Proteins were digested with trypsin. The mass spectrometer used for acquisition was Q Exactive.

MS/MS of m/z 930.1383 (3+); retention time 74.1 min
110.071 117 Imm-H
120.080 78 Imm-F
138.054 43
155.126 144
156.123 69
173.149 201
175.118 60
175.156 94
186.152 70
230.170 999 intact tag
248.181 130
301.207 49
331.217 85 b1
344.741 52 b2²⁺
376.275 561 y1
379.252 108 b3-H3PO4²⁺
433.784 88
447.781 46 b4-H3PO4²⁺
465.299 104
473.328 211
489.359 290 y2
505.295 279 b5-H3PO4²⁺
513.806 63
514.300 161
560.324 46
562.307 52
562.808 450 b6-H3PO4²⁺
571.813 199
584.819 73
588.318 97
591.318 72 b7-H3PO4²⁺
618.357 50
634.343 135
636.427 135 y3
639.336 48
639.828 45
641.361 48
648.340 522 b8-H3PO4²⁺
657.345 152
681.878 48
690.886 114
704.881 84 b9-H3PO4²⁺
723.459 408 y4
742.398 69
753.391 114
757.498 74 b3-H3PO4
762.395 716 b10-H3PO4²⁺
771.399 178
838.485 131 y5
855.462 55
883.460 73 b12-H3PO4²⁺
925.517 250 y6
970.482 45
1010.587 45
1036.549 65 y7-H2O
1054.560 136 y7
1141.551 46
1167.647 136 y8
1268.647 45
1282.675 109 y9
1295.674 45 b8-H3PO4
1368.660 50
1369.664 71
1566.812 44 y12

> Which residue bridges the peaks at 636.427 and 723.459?
Delta = 87.032; match: serine (S) (residue mass 87.032).

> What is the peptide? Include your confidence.
(+229.16)-TK(+229.16)S(+79.97)HDDGNIDLESDSFLK(+229.16), 0.95

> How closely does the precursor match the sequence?
Referenced to the computed m/z of 930.1385, the error is -0.2 ppm.

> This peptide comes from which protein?
Protein SON (SON, P18583), residues 140 to 157.

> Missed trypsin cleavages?
Yes, 1: after K2.